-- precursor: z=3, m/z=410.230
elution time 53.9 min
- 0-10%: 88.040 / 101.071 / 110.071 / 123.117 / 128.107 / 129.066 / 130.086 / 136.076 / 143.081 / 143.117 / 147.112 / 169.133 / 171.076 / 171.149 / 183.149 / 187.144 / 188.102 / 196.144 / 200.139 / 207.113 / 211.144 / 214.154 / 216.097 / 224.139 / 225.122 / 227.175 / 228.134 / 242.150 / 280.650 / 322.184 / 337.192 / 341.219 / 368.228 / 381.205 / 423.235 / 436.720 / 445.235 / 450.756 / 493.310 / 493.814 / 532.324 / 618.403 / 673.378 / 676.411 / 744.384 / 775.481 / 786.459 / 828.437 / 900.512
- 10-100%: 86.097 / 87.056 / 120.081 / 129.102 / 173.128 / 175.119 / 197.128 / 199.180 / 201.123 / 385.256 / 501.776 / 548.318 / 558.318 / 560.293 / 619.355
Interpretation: NTINLIHTFR (near certain, 99%)
Molecular formula: C55H89N17O15
Intensity explained: 34%
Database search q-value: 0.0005
From protein: Actin-related protein 2/3 complex subunit 2 (ARPC2, O15144)
Residues: 239-248
Taxon: Homo sapiens
Neutral mass: 1227.668 Da
Termini: one end was not made by the enzyme
Fragment assignments:
m/z 175.119: y1
m/z 322.184: y2
m/z 423.235: y3
m/z 560.293: y4
m/z 280.650: y4²⁺
m/z 673.378: y5
m/z 337.192: y5²⁺
m/z 786.459: y6
m/z 900.512: y7
m/z 450.756: y7²⁺
m/z 216.097: b2
m/z 87.056: a1
m/z 188.102: a2
m/z 341.219: internal-INL
m/z 86.097: L/I immonium
m/z 110.071: H immonium
m/z 120.081: F immonium

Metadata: In terms of species, the sample is from Homo sapiens. Sample details: material: frontal cortex; clinical group: normal. Proteins were digested with trypsin. Fragmentation: HCD; instrument: Q Exactive HF.